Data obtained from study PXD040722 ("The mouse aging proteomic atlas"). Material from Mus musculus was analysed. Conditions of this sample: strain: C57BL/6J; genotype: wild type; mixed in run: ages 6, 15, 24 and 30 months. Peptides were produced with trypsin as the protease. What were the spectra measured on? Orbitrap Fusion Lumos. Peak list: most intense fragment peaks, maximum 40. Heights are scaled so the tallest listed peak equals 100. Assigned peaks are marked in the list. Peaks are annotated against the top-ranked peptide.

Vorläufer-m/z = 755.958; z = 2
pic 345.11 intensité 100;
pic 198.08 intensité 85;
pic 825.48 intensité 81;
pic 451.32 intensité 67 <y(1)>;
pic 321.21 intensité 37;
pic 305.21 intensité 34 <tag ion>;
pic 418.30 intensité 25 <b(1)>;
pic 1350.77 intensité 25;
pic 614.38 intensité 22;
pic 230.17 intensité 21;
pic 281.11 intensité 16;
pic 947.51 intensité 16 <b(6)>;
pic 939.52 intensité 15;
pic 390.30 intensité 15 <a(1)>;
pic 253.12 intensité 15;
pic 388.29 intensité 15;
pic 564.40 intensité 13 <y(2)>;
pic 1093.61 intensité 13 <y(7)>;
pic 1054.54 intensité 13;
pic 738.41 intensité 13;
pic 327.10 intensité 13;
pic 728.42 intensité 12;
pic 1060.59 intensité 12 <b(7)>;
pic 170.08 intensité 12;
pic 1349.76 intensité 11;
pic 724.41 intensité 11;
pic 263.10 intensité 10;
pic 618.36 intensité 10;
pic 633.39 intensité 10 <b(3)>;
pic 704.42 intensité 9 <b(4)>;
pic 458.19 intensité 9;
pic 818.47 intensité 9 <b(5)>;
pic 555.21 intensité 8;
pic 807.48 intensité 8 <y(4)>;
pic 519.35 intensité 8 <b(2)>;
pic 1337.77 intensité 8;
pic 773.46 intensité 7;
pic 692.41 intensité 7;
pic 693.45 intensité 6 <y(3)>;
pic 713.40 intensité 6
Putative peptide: (tmtpro)-ITNANELK(tmtpro)
P(correct): 99%
Runners-up: none
Formula: C54[13C]14H117N13[15N]4O20 | Share of listed intensity explained: 30% | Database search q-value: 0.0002 | Source protein: Unconventional myosin-IXb (Myo9b, Q9QY06) | Taxon: Mus musculus | Observed mass: 1509.901 Da